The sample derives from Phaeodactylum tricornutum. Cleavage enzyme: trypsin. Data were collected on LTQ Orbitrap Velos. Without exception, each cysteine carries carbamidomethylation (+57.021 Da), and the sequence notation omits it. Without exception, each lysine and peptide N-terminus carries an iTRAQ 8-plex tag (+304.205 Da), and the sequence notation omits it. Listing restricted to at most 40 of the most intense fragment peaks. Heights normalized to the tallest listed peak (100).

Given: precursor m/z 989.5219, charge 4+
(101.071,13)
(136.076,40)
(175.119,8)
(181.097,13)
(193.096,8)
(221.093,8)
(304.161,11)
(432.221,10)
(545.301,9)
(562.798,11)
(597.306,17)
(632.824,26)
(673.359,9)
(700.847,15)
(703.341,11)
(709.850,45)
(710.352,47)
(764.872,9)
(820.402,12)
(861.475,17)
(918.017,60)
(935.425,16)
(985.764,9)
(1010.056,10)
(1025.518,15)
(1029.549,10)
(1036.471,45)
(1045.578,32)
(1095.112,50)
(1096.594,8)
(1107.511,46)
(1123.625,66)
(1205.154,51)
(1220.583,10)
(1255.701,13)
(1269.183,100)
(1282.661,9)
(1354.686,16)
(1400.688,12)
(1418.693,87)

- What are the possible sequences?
  #1 FTQAGSEVSALLGRIPSAVGYQPTLATDM[Oxidation]GALQER (very strong, 99%)

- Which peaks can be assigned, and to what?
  {"imm(Q)": 101.071, "imm(Y)": 136.076, "y1": 175.119, "internal GY-CO": 193.096, "internal GY": 221.093, "y2": 304.161, "y3": 432.221, "y4": 545.301, "y6": 673.359, "y13-H2O^2": 700.847, "y13^2": 709.850, "y13^2 M+1": 710.352, "y14-H2O^2": 764.872, "y7": 820.402, "b14^2": 861.475, "b15^2": 918.017, "y8": 935.425, "b17^2": 1010.056, "b7": 1025.518, "y9": 1036.471, "b18^2": 1045.578, "b19^2": 1095.112, "y10": 1107.511, "b20^2": 1123.625, "b21^2": 1205.154, "y11": 1220.583, "b22^2": 1269.183, "b10": 1282.661, "y13-CH4SO": 1354.686, "y13-H2O": 1400.688, "y13": 1418.693}

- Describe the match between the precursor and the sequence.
  Error in ppm: +3.1 (calculated m/z 989.5189).

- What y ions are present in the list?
  y1, y2, y3, y4, y6, y7, y8, y9, y10, y11 and y13.

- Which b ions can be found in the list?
  b7, b10, b14, b15, b17, b18, b19, b20, b21 and b22.

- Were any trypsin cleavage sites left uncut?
  The number of missed sites is 1: after R14.